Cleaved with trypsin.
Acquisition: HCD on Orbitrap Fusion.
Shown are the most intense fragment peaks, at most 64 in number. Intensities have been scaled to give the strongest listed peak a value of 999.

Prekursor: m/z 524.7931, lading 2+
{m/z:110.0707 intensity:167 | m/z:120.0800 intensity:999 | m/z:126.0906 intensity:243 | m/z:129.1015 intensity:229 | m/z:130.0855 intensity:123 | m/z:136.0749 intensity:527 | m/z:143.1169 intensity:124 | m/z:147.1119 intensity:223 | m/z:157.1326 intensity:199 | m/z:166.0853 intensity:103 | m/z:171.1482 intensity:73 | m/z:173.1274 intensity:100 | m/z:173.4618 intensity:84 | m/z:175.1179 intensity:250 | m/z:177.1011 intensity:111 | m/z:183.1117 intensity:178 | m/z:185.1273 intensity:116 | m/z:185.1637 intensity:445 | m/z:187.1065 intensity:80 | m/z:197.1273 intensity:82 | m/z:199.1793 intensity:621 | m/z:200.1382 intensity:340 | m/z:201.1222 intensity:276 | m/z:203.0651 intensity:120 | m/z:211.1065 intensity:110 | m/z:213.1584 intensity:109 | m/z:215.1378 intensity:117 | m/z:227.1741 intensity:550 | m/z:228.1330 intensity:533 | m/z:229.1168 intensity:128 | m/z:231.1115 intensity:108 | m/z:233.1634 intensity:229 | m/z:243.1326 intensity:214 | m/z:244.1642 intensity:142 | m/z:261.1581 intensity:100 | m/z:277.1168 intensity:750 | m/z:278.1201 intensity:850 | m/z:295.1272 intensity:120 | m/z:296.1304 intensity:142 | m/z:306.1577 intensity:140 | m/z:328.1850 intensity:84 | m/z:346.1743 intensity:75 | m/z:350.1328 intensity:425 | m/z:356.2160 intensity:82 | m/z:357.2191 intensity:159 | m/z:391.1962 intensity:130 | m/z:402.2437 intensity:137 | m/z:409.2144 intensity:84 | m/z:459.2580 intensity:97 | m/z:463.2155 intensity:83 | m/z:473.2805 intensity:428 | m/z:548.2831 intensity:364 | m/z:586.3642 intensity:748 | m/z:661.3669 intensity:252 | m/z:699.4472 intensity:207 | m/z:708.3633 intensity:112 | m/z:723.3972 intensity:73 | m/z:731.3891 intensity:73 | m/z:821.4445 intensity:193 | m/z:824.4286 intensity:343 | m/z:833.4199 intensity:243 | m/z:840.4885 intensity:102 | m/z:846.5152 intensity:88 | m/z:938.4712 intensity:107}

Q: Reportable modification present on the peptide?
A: No reportable modification.

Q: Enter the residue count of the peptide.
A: It contains 9 residues.

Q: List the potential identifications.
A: SDFIIAINR
Reliability: near certain, 99%

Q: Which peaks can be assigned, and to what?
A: 120.0800 is imm(F) | 175.1179 is y1 | 203.0651 is b2 | 350.1328 is b3 | 402.2437 is y3 | 463.2155 is b4 | 473.2805 is y4 | 586.3642 is y5 | 699.4472 is y6 | 846.5152 is y7

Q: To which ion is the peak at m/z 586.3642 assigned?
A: m/z 586.3642 is y5: the last 5 residues (IAINR), charge 1+.